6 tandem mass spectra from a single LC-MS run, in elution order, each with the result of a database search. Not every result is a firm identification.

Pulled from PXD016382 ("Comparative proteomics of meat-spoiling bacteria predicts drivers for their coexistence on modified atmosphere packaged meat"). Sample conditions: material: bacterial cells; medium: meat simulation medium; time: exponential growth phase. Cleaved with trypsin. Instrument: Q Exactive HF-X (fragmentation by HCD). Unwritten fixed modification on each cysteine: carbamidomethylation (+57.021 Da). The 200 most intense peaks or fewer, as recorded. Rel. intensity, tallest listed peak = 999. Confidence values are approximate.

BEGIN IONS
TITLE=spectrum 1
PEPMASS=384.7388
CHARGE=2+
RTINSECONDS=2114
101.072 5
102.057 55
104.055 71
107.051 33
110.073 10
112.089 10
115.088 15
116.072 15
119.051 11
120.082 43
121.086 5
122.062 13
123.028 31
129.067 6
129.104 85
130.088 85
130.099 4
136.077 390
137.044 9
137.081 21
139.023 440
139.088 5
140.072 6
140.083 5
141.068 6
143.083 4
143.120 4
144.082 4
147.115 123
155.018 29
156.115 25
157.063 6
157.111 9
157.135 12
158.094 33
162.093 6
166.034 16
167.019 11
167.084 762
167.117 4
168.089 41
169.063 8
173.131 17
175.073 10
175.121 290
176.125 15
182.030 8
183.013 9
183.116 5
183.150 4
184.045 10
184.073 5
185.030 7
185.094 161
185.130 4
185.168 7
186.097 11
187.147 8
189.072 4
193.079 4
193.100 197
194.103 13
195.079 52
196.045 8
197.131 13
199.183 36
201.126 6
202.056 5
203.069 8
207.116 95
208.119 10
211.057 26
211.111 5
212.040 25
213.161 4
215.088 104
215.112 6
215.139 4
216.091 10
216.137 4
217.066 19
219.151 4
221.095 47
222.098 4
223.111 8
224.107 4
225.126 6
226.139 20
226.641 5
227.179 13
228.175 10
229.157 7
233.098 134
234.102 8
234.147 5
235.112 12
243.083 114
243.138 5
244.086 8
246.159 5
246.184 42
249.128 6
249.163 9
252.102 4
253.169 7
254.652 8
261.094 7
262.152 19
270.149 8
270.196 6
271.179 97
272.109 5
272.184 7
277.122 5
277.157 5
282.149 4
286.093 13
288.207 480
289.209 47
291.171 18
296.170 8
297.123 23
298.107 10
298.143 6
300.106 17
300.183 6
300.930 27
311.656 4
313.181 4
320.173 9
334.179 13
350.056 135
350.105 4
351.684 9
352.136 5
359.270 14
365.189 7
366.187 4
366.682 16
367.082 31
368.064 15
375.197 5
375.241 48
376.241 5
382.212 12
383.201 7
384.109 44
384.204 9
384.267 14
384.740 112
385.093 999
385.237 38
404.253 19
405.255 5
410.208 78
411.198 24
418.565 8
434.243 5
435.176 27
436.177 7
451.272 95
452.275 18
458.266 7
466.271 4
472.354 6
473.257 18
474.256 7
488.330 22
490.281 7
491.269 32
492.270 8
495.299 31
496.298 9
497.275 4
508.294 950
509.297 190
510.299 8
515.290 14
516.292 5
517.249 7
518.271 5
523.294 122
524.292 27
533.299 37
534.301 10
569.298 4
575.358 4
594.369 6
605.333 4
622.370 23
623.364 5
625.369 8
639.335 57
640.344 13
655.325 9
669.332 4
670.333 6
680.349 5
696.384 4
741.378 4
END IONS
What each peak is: nothing assigned
Call: unidentified

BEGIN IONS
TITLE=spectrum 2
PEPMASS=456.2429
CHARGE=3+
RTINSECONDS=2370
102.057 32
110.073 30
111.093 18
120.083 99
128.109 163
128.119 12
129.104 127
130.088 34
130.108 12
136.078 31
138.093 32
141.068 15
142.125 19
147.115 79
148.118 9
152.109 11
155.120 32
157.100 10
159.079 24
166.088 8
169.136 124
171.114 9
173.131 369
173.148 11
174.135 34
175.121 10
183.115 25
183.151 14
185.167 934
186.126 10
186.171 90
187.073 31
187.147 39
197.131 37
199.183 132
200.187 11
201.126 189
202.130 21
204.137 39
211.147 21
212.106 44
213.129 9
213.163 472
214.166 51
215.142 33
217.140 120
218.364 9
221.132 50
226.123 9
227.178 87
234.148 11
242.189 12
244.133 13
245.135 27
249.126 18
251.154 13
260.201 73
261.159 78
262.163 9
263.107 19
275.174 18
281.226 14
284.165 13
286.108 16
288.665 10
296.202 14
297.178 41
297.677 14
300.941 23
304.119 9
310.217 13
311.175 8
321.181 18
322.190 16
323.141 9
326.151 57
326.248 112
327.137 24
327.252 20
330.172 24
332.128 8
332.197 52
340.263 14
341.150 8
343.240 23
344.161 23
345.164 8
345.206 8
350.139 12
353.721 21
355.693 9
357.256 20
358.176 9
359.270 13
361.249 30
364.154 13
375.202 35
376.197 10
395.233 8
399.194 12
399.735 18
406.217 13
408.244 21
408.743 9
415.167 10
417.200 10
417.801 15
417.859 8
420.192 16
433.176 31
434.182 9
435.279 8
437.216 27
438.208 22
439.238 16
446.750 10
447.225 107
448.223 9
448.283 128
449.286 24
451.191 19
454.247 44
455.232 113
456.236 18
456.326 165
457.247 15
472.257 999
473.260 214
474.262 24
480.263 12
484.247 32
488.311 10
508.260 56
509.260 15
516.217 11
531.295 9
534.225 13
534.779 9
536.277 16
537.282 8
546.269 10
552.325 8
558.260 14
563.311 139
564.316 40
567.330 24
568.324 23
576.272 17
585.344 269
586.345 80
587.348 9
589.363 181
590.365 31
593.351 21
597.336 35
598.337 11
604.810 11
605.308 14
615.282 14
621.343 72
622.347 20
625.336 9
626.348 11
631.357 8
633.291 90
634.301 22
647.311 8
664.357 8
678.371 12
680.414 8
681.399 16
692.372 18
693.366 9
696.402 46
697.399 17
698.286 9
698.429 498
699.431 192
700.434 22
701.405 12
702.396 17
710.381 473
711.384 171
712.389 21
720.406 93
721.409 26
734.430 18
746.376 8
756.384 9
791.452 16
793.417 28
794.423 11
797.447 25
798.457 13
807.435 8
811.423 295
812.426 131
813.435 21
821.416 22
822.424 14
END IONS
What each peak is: immonium E (102.057) | immonium H (110.073) | y1-18 (129.104) | y1-17 (130.088) | y1-18 iso1 (130.108) | y3^2+ (138.093) | y1 (147.115) | y1 iso1 (148.118) | a2 (159.079) | y2-18 (186.126) | b2 (187.073) | y2 (204.137) | y3 (275.174) | b6^2+ (311.175) | y4 (332.197) | b4 (437.216) | y5 (447.225) | a5 (480.263) | b5 (508.260) | b5 iso1 (509.260) | y6-18 (558.260) | y6 (576.272) | a6 (593.351) | y7-18 (615.282) | b6 (621.343) | b6 iso1 (622.347) | y7 (633.291) | b7 (734.430) | y8 (746.376) | b8 (791.452)
Call: GEIHALLGEN[Deamidated]GAGK
Conf.: 0.90
PTMs: deamidation on N10; Chemical formula: C58H95N17O21; Explained intensity: 10%; Backbone bonds with an ion: 11 of 13; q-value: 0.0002; Order taken from the database: G1-E2, I3-H4

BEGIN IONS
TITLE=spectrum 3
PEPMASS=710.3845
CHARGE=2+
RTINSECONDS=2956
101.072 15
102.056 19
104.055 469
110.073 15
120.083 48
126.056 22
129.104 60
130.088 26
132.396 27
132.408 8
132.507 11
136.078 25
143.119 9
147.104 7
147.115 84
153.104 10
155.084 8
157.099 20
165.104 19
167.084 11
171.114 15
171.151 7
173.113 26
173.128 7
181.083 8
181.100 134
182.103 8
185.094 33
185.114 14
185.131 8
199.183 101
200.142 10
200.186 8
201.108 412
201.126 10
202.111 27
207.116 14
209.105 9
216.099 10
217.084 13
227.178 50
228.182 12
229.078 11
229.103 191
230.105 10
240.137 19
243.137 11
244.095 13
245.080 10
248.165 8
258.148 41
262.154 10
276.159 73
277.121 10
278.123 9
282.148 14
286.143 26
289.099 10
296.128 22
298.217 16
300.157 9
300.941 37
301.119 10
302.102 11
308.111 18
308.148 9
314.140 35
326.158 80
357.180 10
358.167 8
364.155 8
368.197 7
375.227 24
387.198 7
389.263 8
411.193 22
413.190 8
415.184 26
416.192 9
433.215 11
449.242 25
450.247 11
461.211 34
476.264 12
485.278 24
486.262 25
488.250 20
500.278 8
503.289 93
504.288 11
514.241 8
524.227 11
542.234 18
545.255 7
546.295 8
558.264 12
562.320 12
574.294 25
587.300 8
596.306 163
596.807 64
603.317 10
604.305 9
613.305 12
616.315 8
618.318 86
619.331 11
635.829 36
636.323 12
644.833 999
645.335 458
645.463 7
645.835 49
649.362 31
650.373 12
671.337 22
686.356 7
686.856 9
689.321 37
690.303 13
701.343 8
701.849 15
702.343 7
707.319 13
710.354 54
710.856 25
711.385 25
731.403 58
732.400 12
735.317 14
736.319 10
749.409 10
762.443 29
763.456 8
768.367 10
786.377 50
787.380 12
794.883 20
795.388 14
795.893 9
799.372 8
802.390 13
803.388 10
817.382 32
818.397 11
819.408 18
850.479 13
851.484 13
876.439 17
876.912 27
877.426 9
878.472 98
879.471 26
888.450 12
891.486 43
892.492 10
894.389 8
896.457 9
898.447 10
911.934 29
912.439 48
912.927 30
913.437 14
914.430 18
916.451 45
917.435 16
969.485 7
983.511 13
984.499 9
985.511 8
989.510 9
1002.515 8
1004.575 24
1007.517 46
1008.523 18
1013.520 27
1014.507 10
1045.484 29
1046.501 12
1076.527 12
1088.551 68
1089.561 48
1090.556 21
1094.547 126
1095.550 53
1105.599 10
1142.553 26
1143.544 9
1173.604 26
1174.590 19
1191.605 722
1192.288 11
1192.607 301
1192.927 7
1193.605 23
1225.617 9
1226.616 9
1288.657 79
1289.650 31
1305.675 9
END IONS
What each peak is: immonium E (102.056) | y1-18 (129.104) | y1-17 (130.088) | a2 (143.119) | y1 (147.115) | b2-18 (153.104) | b2 (171.114) | y2 (248.165) | a3 (258.148) | b3 (286.143) | b4 (415.184) | b4 iso1 (416.192) | y4 (449.242) | y4 iso1 (450.247) | y5 (562.320) | y11-17^2+ (616.315) | y12-17^2+ (644.833) | y12-17^2+ iso1 (645.335) | y12-17^2+ iso2 (645.835) | y6 (649.362) | y7 (762.443) | y8 (891.486) | y8 iso1 (892.492) | y9 (1004.575) | y12-17 (1288.657) | y12-17 iso1 (1289.650) | y12 (1305.675)
Call: LGDELELSISNTK isolated at M+1
Conf.: 0.90
PTMs: none; Chemical formula: C60H103N15O24; Explained intensity: 27%; Backbone bonds with an ion: 11 of 12; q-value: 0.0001; Order taken from the database: S10-N11

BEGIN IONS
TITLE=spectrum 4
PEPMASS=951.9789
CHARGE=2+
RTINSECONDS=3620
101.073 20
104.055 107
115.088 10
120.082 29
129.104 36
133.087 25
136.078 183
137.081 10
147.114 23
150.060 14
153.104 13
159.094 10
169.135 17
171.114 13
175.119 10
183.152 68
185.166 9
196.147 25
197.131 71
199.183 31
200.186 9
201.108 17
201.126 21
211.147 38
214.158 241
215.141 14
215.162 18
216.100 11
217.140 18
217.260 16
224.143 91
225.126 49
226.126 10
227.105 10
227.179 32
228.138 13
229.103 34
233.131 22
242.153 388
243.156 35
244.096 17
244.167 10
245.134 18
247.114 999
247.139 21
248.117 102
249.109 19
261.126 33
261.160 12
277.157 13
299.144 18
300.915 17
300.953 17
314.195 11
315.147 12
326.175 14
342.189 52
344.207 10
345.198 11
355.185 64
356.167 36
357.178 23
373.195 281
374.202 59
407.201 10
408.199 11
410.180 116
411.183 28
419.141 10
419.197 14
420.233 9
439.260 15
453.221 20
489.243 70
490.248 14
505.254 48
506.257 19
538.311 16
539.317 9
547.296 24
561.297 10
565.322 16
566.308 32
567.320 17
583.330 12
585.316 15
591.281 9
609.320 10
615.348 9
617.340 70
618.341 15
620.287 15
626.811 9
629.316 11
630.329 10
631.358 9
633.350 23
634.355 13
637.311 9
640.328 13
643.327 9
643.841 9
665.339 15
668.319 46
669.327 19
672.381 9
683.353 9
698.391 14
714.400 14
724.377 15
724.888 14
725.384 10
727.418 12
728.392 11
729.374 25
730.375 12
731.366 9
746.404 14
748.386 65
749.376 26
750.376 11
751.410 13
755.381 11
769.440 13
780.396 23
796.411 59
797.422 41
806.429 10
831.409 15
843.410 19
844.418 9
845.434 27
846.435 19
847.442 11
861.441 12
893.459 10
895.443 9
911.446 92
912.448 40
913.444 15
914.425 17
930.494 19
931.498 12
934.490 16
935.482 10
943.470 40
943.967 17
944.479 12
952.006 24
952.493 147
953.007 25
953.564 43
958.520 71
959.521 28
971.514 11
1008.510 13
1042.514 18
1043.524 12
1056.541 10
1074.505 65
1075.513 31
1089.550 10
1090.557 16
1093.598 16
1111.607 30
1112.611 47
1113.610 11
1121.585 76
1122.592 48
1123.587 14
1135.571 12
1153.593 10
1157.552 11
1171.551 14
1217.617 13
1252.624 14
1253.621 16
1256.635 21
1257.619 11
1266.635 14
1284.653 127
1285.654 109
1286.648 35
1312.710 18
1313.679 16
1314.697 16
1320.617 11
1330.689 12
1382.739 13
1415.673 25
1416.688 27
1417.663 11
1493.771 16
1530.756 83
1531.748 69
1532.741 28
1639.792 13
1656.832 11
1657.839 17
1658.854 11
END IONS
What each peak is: a1 (101.073) | immonium M (104.055) | immonium Y (136.078) | immonium Y iso1 (137.081) | y1 (150.060) | int PI-28 (183.152) | int PI (211.147) | a2 (214.158) | a2 iso1 (215.162) | int LM-28 (217.140) | b2-18 (224.143) | b2-17 (225.126) | y2-18 (229.103) | int YP-28 (233.131) | b2 (242.153) | b2 iso1 (243.156) | int LM (245.134) | y2 (247.114) | y2 iso1 (248.117) | int YP (261.126) | int IY (277.157) | int LMP (342.189) | a3 (345.198) | b3-18 (355.185) | b3-17 (356.167) | b3 (373.195) | int MIY (408.199) | y3 (410.180) | y3 iso1 (411.183) | b4-17 (453.221) | int PIYD (489.243) | int PIYD iso1 (490.248) | int MPIY (505.254) | int MPIY iso1 (506.257) | b5-18 (565.322) | b5-17 (566.308) | b5 (583.330) | b10^2+ (609.320) | int PIYDK (617.340) | int PIYDK iso1 (618.341) | int PMIYY (668.319) | int PMIYY iso1 (669.327) | b6-18 (728.392) | b6-17 (729.374) | b6-17 iso1 (730.375) | b6 (746.404) | y13^2+ (831.409) | b7-18 (843.410) | b7-18 iso1 (844.418) | y7 (914.425) | precursor-17^2+ (943.470) | precursor-17^2+ iso1 (943.967) | b8-18 (971.514) | y8 (1042.514) | y8 iso1 (1043.524) | y9 (1157.552) | b10 (1217.617) | b11-17 (1313.679) | y10 (1320.617) | y11-17 (1416.688) | b12 (1493.771) | y12 (1530.756) | y12 iso1 (1531.748) | y12 iso2 (1532.741) | b13 (1656.832) | b13 iso1 (1657.839) | b13 iso2 (1658.854)
Call: QLMPIYDKPMIYYPM
Conf.: 0.99
PTMs: none; Chemical formula: C90H135N17O22S3; Explained intensity: 58%; Backbone bonds with an ion: 10 of 14; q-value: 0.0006; Order taken from the database: Q1-L2, P4-I5, P9-M10, I11-Y12

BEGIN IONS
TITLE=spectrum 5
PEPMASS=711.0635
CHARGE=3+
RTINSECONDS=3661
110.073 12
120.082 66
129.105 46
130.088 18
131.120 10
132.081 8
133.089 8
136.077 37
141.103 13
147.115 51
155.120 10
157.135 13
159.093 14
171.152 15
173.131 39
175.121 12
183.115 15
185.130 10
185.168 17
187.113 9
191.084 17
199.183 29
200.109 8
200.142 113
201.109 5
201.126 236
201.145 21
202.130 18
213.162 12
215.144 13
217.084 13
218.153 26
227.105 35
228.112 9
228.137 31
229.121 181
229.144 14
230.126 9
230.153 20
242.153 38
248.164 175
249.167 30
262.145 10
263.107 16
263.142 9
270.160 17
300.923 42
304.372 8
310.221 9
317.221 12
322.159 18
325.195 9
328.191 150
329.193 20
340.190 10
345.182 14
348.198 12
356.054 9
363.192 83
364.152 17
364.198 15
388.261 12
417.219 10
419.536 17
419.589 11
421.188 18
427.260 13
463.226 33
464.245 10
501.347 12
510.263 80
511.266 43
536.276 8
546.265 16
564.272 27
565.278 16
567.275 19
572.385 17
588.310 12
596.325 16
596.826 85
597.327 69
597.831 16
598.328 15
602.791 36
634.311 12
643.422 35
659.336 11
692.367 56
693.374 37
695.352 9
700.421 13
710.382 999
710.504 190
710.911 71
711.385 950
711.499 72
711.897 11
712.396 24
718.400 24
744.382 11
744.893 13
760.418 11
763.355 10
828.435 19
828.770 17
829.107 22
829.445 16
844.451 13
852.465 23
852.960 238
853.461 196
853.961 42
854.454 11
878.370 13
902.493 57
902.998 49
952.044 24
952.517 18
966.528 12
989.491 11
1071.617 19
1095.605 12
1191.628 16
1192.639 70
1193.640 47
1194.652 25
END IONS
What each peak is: immonium H (110.073) | y1-18 (129.105) | y1-17 (130.088) | y1 (147.115) | y2-18 (200.142) | a2 (201.126) | y2-18 iso1 (201.145) | a2 iso1 (202.130) | y2 (218.153) | b2 (229.121) | b2 iso1 (230.126) | int AVA (242.153) | y3 (317.221) | b3 (328.191) | b3 iso1 (329.193) | y4 (388.261) | int PGEH (421.188) | b4 (427.260) | y5 (501.347) | y6 (572.385) | y7 (643.422) | b7-18 (692.367) | b7-18 iso1 (693.374) | y17-17^2+ (844.451) | y17^2+ (852.960) | y17^2+ iso1 (853.461) | y17^2+ iso2 (853.961) | y18^2+ (902.493) | y18^2+ iso1 (902.998) | y11 (1071.617)
Call: DIVVPGEHNVEN[Deamidated]ALAAIAVAK
Conf.: 0.90
Also possible: DIVVPGEHN[Deamidated]VENALAAIAVAK (0.05)
The doubt is over which residue is modified.
PTMs: deamidation on N12; Chemical formula: C94H155N25O31; Explained intensity: 29%; Backbone bonds with an ion: 11 of 20; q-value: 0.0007; Order taken from the database: D1-I2, P5-V10, E11-L14

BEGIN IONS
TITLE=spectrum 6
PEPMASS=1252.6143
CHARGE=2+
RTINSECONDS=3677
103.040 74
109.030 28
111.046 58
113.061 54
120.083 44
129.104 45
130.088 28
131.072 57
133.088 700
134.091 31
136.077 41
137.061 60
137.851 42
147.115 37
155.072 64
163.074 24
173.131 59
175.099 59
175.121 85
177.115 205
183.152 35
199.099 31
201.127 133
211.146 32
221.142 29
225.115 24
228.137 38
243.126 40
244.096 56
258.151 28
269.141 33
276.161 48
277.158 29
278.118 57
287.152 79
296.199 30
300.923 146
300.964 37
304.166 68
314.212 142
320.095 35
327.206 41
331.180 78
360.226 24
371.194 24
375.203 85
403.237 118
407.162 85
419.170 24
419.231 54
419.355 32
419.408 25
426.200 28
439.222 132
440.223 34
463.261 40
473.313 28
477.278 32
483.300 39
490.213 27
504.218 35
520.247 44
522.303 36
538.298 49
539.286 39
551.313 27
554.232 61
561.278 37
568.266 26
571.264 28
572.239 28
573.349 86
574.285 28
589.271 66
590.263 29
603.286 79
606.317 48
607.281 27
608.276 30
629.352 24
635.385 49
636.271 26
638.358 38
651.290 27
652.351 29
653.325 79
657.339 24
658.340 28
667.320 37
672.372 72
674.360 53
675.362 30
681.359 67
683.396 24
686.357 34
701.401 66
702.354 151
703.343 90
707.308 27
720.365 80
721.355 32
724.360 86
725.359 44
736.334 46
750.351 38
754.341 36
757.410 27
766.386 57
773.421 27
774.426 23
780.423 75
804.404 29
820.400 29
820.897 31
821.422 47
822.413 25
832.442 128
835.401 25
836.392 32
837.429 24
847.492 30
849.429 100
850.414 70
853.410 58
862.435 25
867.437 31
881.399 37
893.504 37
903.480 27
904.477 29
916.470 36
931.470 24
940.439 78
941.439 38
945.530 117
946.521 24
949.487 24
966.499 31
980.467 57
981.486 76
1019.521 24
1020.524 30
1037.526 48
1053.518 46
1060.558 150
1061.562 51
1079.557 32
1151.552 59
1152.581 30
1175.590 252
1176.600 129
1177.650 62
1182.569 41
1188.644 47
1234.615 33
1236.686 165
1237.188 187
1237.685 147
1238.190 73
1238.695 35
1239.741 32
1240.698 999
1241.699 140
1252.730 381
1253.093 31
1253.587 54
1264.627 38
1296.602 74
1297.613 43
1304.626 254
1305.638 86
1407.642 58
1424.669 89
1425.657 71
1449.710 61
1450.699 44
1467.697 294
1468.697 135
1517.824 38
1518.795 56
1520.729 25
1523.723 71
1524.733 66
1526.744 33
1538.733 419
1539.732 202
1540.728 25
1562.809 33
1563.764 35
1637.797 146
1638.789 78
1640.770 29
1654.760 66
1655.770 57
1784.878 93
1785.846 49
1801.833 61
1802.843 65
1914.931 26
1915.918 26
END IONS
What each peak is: immonium F (120.083) | y1-18 (129.104) | y1-17 (130.088) | immonium Y (136.077) | y1 (147.115) | y2-18 (258.151) | y2 (276.161) | b4 (371.194) | y3 (439.222) | y3 iso1 (440.223) | y4 (538.298) | a6 (561.278) | b6-18 (571.264) | b6 (589.271) | b7-64 (638.358) | y5 (653.325) | a7 (674.360) | a7 iso1 (675.362) | b7 (702.354) | y6 (724.360) | y6 iso1 (725.359) | y7-18 (835.401) | y7-17 (836.392) | b8 (849.429) | y7 (853.410) | b9-64 (916.470) | y8 (940.439) | y8 iso1 (941.439) | b9 (980.467) | y9 (1053.518) | b10 (1079.557) | y10 (1182.569) | y11 (1296.602) | y11 iso1 (1297.613) | b12-17 (1304.626) | b12-17 iso1 (1305.638) | y12-17 (1407.642) | y12 (1424.669) | y13 (1523.723) | y13 iso1 (1524.733) | b14 (1563.764) | y14 (1654.760) | y14 iso1 (1655.770) | y15 (1801.833) | y15 iso1 (1802.843) | y16 (1914.931) | y16 iso1 (1915.918)
Call: VVGDM[Oxidation]ALFMVQNELSEADVYEK isolated at M+1
Conf.: 0.99
PTMs: oxidation on M5; Chemical formula: C109H171N25O38S2; Explained intensity: 20%; Backbone bonds with an ion: 17 of 21; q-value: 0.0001; Order taken from the database: V1-D4, M5-A6